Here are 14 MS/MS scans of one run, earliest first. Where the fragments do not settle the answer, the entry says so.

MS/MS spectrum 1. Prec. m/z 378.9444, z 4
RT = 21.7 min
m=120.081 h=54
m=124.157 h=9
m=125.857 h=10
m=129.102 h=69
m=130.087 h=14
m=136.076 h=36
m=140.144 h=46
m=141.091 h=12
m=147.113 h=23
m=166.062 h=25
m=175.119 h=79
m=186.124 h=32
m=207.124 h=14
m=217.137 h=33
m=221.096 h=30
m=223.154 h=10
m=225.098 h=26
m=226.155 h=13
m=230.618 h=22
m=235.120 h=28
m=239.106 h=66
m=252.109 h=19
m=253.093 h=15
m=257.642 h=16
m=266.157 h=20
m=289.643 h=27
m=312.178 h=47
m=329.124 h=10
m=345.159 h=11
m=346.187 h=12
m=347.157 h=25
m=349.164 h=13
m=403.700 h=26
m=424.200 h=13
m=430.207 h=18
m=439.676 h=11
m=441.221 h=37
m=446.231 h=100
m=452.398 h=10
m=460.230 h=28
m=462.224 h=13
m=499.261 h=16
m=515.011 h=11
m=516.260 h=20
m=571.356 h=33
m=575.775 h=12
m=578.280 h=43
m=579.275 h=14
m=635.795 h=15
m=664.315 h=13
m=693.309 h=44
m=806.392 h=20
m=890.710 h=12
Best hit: KPHNVMIDHEHR
Estimated probability: 99%
Calculated monoisotopic mass: 1511.7416 Da; Precursor mass error: +4.6 ppm; Cleavages seen: 9 of 11; Order taken from the database: N4-M6
Assignments: 175.119: y1; 226.155: b2; 230.618: b4-NH3++; 289.643: y4++; 312.178: y2; 345.159: int NVM; 346.187: b3-NH3; 347.157: y5++; 349.164: int PHN; 403.700: y6++; 441.221: y3; 460.230: b4-NH3; 462.224: y11+++; 575.775: y9++; 578.280: y4; 579.275: int PHNVM; 635.795: y10-NH3++; 693.309: y5; 806.392: y6

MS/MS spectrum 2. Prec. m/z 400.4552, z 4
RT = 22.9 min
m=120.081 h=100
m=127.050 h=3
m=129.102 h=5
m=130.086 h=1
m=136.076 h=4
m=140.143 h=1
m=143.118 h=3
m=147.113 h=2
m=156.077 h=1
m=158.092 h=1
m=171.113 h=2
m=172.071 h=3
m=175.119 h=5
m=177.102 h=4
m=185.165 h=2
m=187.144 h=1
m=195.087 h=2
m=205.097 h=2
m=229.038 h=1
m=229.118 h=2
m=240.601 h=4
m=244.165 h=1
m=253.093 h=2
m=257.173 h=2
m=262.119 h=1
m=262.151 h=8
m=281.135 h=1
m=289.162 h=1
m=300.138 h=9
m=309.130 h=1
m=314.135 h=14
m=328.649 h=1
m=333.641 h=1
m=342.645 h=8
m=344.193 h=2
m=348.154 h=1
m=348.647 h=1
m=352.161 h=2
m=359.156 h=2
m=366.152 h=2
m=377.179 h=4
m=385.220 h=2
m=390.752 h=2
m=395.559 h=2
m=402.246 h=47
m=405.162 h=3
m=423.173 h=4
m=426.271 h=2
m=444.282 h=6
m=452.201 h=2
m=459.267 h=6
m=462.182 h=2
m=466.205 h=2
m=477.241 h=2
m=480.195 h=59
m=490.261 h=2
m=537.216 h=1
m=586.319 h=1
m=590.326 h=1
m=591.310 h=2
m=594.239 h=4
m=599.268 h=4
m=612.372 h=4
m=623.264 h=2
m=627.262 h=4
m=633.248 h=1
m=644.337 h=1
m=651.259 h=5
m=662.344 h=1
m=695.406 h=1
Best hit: no reliable match

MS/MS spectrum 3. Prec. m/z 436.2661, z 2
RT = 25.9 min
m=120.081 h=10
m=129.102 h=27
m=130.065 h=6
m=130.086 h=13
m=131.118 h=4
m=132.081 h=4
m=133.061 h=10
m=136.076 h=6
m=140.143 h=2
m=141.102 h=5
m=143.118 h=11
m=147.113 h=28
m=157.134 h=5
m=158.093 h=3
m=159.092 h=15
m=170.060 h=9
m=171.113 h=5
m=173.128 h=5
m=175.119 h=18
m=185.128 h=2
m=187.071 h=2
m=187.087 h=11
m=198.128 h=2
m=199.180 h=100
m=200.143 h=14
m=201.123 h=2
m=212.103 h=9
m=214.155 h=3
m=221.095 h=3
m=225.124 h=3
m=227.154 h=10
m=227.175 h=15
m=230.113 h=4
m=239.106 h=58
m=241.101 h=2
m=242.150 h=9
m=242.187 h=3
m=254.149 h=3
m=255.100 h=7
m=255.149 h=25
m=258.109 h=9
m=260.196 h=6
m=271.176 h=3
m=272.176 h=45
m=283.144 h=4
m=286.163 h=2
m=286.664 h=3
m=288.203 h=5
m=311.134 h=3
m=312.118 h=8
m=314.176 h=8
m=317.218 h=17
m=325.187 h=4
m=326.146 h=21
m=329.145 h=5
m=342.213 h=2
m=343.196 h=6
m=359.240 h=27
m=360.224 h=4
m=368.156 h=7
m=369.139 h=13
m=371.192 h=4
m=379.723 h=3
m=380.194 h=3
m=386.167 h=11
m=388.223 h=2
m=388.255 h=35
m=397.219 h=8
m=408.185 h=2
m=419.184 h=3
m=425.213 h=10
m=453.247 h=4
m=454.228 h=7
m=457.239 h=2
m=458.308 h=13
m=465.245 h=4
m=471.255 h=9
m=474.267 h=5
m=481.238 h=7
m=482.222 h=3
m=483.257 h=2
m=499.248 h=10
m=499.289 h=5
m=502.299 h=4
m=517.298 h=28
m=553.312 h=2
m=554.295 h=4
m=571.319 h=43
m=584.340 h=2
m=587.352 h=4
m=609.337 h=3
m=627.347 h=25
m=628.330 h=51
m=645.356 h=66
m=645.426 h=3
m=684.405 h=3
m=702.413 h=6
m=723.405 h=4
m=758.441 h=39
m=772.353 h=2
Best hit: LLQEAGIK
Estimated probability: 99%
Calculated monoisotopic mass: 870.5175 Da; Precursor mass error: +0.2 ppm; Cleavages seen: 7 of 7; From protein: Bifunctional phosphoribosylaminoimidazole carboxylase/phosphoribosylaminoimidazole succinocarboxamide synthetase (PAICS, P22234); Position in protein: 67-74; Protein's organism: Homo sapiens; Order taken from the database: none
Assignments: 129.102: y1-H2O; 130.086: y1-NH3; 147.113: y1; 199.180: a2; 227.175: b2; 242.150: int AGI; 242.187: y2-H2O; 258.109: int EAG; 260.196: y2; 311.134: int QEA-H2O; 314.176: y6-H2O++; 317.218: y3; 329.145: int QEA; 371.192: int LQE; 379.723: y7++; 386.167: int QEAG; 388.255: y4; 499.289: y5-H2O; 517.298: y5; 627.347: y6-H2O; 628.330: y6-NH3; 645.356: y6; 758.441: y7

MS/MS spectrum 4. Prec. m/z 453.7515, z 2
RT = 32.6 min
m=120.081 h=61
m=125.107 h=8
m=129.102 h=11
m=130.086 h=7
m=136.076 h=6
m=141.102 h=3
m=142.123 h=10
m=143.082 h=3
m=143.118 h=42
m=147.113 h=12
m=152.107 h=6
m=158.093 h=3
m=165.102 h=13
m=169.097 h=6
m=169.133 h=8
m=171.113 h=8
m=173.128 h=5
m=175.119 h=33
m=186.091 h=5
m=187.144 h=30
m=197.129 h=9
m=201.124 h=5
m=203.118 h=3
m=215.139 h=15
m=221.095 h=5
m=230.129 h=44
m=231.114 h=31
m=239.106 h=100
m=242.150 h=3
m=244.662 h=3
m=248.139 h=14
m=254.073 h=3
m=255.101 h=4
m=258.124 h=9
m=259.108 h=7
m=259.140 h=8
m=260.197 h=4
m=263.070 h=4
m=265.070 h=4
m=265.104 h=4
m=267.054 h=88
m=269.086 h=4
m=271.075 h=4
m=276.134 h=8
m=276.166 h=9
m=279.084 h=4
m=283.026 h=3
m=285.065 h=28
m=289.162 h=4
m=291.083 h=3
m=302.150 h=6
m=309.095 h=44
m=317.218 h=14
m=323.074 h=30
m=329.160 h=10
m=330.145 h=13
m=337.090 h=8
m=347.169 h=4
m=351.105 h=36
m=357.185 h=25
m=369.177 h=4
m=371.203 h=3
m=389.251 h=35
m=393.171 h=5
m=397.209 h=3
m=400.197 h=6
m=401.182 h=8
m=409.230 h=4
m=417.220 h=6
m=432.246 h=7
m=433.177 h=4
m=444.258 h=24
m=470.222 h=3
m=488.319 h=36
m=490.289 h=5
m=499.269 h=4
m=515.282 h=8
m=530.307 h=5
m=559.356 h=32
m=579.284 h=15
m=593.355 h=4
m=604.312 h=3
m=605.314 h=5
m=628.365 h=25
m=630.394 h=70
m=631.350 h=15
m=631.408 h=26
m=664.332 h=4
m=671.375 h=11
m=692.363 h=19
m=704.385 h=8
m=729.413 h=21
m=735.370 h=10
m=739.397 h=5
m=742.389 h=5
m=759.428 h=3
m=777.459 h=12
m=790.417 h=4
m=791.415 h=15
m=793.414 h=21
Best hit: LTLM[Oxidation]DGLK
Estimated probability: 90%
Calculated monoisotopic mass: 905.4892 Da; Precursor mass error: -0.8 ppm; Cleavages seen: 7 of 7; From protein: Transitional endoplasmic reticulum ATPase (VCP, P55072); Position in protein: 329-336; Protein's organism: Homo sapiens; Order taken from the database: none
Assignments: 129.102: y1-H2O; 130.086: y1-NH3; 147.113: y1; 187.144: a2; 197.129: b2-H2O; 215.139: b2; 260.197: y2; 317.218: y3; 397.209: y7++; 432.246: y4; 515.282: y5-CH4SO; 579.284: y5; 628.365: y6-CH4SO; 692.363: y6; 729.413: y7-CH4SO; 793.414: y7

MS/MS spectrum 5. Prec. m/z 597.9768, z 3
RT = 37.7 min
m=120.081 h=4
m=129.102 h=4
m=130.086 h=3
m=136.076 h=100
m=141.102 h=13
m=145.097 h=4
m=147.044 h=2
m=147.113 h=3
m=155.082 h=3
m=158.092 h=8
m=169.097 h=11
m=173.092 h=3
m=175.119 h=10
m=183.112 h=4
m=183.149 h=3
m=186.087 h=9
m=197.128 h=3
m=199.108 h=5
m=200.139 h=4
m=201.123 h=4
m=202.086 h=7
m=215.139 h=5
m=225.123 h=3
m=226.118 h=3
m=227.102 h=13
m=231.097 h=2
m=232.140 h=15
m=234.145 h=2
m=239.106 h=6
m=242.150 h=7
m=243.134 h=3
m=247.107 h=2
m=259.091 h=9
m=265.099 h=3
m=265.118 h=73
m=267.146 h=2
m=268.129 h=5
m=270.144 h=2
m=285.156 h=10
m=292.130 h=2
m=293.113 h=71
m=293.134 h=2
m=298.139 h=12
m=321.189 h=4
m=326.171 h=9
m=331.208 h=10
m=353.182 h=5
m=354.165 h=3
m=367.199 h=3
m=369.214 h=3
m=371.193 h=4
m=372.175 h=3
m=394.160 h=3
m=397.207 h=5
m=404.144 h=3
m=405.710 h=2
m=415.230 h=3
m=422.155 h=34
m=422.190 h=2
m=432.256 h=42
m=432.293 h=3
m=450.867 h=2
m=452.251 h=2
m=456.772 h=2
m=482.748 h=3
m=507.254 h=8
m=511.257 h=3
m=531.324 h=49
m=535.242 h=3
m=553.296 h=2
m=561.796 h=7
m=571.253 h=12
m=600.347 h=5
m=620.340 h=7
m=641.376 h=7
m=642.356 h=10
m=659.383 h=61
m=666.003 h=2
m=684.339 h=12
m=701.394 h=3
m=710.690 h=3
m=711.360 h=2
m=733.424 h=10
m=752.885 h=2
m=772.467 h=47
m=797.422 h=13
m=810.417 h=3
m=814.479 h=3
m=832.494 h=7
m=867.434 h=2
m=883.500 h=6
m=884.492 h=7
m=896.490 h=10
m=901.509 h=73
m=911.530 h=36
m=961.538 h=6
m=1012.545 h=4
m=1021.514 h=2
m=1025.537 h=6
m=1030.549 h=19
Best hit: unassigned

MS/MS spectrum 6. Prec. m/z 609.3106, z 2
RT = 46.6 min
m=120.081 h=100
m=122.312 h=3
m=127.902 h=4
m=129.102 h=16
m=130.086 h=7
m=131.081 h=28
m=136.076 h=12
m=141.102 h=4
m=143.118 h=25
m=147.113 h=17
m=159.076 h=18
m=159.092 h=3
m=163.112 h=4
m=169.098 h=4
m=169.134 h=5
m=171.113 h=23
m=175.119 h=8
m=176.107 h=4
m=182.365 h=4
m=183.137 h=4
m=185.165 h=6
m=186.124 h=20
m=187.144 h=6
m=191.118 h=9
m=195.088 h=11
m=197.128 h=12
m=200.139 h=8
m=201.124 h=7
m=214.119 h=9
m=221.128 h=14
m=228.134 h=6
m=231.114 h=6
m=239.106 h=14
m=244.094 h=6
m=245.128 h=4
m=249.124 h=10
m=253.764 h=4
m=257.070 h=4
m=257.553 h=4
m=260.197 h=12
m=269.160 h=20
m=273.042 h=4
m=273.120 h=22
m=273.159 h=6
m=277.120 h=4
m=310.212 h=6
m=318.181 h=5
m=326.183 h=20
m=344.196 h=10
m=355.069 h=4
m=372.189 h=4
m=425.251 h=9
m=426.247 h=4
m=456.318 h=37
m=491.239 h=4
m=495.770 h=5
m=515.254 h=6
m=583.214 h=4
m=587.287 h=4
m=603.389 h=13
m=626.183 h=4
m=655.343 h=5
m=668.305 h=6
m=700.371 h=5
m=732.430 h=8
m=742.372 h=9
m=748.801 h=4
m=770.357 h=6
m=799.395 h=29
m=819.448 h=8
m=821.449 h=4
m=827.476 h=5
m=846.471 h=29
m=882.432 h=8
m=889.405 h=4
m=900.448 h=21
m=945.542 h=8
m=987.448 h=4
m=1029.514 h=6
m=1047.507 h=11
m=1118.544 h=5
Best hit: VAFTGSTEVGHL
Estimated probability: 99%
Calculated monoisotopic mass: 1216.6088 Da; Precursor mass error: -1.8 ppm; Cleavages seen: 9 of 11; From protein: Aldehyde dehydrogenase X, mitochondrial (ALDH1B1, P30837); Position in protein: 258-269; Protein's organism: Homo sapiens; Order taken from the database: T7-E8, H11-L12
Assignments: 120.081: Imm-F; 143.118: a2; 171.113: b2; 269.160: y2; 318.181: b3; 326.183: y3; 425.251: y4; 515.254: y10-H2O++; 655.343: y6; 742.372: y7; 799.395: y8; 882.432: y9-H2O; 900.448: y9; 1047.507: y10; 1118.544: y11

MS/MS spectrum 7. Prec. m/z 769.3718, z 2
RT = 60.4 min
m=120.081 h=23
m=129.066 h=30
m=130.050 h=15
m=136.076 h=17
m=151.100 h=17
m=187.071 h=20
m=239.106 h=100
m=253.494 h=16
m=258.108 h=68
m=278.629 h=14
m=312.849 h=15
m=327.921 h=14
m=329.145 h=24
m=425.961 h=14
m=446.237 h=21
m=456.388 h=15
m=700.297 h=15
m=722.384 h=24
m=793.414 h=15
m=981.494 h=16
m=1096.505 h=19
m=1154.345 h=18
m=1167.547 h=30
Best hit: AGEIADGMAYLNANK
Estimated probability: 99%
Calculated monoisotopic mass: 1536.7242 Da; Precursor mass error: +3.1 ppm; Cleavages seen: 7 of 14; From protein: Insulin-like growth factor 1 receptor (IGF1R, P08069); Position in protein: 1116-1130; Protein's organism: Homo sapiens; Order taken from the database: A1-G2, D6-M8, Y10-L11, N12-K15
Assignments: 129.066: b2; 136.076: Imm-Y; 187.071: int GE; 258.108: b3; 446.237: y4; 722.384: y6; 793.414: y7; 1096.505: y10; 1167.547: y11

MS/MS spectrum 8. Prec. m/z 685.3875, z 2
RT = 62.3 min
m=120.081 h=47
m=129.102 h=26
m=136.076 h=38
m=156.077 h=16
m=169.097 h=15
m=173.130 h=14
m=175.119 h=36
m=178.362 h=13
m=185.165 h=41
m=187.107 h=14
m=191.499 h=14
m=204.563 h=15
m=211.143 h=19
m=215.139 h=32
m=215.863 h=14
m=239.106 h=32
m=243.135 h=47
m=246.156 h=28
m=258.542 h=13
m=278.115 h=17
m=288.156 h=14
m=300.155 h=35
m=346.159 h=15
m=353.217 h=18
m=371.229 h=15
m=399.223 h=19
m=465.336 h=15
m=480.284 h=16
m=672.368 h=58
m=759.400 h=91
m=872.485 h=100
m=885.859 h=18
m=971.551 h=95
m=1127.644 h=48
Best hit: LEGVVLSPSLEAR
Estimated probability: 99%
Calculated monoisotopic mass: 1368.7613 Da; Precursor mass error: -0.6 ppm; Cleavages seen: 8 of 12; Order taken from the database: L1-E2, P8-E11
Assignments: 175.119: y1; 215.139: a2; 243.135: b2; 246.156: y2; 300.155: b3; 371.229: a4; 399.223: b4; 480.284: b5-H2O; 672.368: y6; 759.400: y7; 872.485: y8; 971.551: y9; 1127.644: y11

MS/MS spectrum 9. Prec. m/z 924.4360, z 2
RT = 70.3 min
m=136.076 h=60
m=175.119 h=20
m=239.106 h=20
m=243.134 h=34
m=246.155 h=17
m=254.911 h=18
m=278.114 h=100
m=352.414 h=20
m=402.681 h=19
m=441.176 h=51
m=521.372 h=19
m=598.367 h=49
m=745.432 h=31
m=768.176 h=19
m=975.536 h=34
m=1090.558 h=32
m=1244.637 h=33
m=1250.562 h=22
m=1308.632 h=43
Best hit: YNYVAM[Oxidation]DTEFPGVVAR
Estimated probability: 99%
Calculated monoisotopic mass: 1846.8560 Da; Precursor mass error: +0.8 ppm; Cleavages seen: 9 of 15; From protein: CCR4-NOT transcription complex subunit 7 (CNOT7, Q9UIV1); Position in protein: 34-49; Protein's organism: Homo sapiens; Order taken from the database: Y1-N2, A5-M6, T8-E9, P11-V14
Assignments: 136.076: Imm-Y; 175.119: y1; 246.155: y2; 278.114: b2; 441.176: b3; 598.367: y6; 745.432: y7; 975.536: y9; 1090.558: y10; 1308.632: y12

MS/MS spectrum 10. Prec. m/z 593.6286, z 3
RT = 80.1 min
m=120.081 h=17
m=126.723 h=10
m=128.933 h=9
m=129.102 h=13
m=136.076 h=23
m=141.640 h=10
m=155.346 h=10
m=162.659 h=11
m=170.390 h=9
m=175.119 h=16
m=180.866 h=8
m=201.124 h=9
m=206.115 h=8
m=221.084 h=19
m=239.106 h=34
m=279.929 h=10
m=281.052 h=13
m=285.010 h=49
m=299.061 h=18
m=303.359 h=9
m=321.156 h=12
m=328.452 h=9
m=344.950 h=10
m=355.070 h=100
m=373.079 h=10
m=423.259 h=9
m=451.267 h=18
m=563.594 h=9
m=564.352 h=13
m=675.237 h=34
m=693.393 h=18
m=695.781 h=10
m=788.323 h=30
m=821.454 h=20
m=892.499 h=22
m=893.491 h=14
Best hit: SHDYGDIVAQELLYR
Estimated probability: 99%
Calculated monoisotopic mass: 1777.8635 Da; Precursor mass error: +0.3 ppm; Cleavages seen: 7 of 14; From protein: Mesoderm-specific transcript homolog protein (MEST, Q5EB52); Position in protein: 145-159; Protein's organism: Homo sapiens; Order taken from the database: S1-D6, V8-A9, L13-Y14
Assignments: 136.076: Imm-Y; 175.119: y1; 321.156: y2-NH3; 451.267: y3; 564.352: y4; 675.237: b6; 693.393: y5; 788.323: b7; 821.454: y6

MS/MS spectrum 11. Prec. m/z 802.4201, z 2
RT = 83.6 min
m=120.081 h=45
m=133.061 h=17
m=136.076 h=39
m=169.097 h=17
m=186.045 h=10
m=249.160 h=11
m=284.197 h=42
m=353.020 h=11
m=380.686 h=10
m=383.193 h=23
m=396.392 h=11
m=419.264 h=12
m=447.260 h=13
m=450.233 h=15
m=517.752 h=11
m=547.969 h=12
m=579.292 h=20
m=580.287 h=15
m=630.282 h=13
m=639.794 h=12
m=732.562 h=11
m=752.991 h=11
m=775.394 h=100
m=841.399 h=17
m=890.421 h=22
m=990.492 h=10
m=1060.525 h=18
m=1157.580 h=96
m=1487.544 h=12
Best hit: LGIYPAVDPLDSTSR
Estimated probability: 90%
Calculated monoisotopic mass: 1602.8253 Da; Precursor mass error: +0.2 ppm; Cleavages seen: 6 of 14; From protein: ATP synthase F(1) complex subunit beta, mitochondrial (ATP5F1B, P06576); Position in protein: 392-406; Protein's organism: Homo sapiens; Order taken from the database: L1-I3, A6-V7, P9-D11, S12-R15
Assignments: 136.076: Imm-Y; 169.097: int PA; 284.197: b3; 383.193: int PAVD; 419.264: a4; 447.260: b4; 450.233: y4; 579.292: y11++; 775.394: y7; 890.421: y8; 1060.525: y10; 1157.580: y11

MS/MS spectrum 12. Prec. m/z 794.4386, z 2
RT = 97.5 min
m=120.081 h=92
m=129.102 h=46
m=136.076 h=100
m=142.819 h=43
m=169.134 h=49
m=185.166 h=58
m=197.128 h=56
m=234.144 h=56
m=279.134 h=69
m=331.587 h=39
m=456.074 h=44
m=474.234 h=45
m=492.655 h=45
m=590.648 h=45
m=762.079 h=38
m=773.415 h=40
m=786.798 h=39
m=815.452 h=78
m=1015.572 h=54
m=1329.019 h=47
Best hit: VPTFQSLPEEILSK
Estimated probability: 75%
Assignments: 120.081: Imm-F; 129.102: y1-H2O; 169.134: a2; 197.128: b2; 234.144: y2; 474.234: int PTFQ; 773.415: b7; 815.452: y7; 1015.572: y9

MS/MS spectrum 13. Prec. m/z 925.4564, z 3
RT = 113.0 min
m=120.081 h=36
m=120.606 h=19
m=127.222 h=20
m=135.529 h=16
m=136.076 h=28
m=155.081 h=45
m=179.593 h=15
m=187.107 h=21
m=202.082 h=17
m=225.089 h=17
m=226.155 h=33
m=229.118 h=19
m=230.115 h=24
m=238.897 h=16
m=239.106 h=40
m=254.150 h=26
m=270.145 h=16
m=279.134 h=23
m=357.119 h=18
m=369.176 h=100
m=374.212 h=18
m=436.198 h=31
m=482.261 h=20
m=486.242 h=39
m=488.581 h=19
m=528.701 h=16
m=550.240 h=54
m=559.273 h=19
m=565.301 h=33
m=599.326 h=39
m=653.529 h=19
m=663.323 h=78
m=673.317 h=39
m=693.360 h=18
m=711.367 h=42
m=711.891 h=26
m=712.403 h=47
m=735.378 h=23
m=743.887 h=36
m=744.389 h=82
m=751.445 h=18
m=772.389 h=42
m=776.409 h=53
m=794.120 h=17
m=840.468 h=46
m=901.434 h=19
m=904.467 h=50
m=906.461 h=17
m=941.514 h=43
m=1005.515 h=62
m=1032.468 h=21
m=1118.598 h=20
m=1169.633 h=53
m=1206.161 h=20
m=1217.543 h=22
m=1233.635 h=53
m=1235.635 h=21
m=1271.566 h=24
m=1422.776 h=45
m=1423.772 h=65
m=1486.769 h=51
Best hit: VSTGDVNVEMNAAPGVDLTQLLNNM[Oxidation]R
Estimated probability: 99%
Calculated monoisotopic mass: 2773.3375 Da; Precursor mass error: +3.6 ppm; Cleavages seen: 16 of 25; From protein: Keratin, type I cytoskeletal 10 (KRT10, P13645); Position in protein: 297-322; Protein's organism: Homo sapiens; Order taken from the database: V1-S2, T3-V6, N11-A12, P14-V16, N24-R26
Assignments: 187.107: b2; 254.150: int PGV; 270.145: b3-H2O; 369.176: int PGVD; 436.198: y3; 482.261: int PGVDL; 486.242: y4-CH4SO; 550.240: y4; 559.273: b6; 599.326: y5-CH4SO; 663.323: y5; 673.317: b7; 711.891: y13-CH4SO++; 735.378: y13-NH3++; 743.887: y13++; 744.389: a8; 772.389: b8; 776.409: y6; 840.468: y7-CH4SO; 901.434: b9; 904.467: y7; 941.514: y8-CH4SO; 1005.515: y8; 1032.468: b10; 1118.598: y9; 1169.633: y10-CH4SO; 1217.543: b12; 1233.635: y10; 1271.566: b13-NH3; 1422.776: y13-CH4SO; 1423.772: y13-CH4SO isotope; 1486.769: y13

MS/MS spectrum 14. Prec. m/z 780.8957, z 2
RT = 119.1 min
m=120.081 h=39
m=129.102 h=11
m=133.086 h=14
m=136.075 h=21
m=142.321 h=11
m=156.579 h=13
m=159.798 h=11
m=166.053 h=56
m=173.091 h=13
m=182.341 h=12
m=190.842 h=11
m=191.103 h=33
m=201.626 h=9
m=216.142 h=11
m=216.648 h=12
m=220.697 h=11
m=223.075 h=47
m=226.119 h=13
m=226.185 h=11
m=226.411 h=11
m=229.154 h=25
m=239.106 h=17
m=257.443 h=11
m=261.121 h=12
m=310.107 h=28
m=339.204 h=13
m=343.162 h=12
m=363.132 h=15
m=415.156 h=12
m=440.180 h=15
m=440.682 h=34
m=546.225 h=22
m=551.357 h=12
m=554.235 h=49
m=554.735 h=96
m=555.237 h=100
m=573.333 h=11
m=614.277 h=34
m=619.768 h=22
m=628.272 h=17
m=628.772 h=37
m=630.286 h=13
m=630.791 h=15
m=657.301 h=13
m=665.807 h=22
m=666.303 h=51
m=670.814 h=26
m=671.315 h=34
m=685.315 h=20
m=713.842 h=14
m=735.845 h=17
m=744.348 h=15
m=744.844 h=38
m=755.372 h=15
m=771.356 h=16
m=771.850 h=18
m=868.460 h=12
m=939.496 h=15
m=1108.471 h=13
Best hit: LPQLVDMAAQIASGM[Oxidation]
Estimated probability: 85%
Calculated monoisotopic mass: 1559.7688 Da; Precursor mass error: +5.2 ppm; Cleavages seen: 7 of 14; From protein: Proto-oncogene tyrosine-protein kinase Src (SRC, P12931); Position in protein: 363-377; Protein's organism: Homo sapiens; Order taken from the database: L1-Q3, L4-V5, D6-A8, Q10-A12
Assignments: 166.053: y1; 223.075: y2; 310.107: y3; 339.204: b3; 363.132: y4-H2O; 551.357: b5; 868.460: b8; 939.496: b9

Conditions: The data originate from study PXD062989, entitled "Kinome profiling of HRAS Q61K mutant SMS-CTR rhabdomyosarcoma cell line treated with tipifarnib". The biological source of the sample is Homo sapiens. Sample details: strain: SMS-CTR; material: rhabdomyosarcoma cell line; genotype: HRAS Q61K mutant; extract: multiplexed kinase inhibitor bead enrichment. Proteins were subjected to digestion with trypsin. How were the spectra acquired? On Q Exactive HF, using HCD.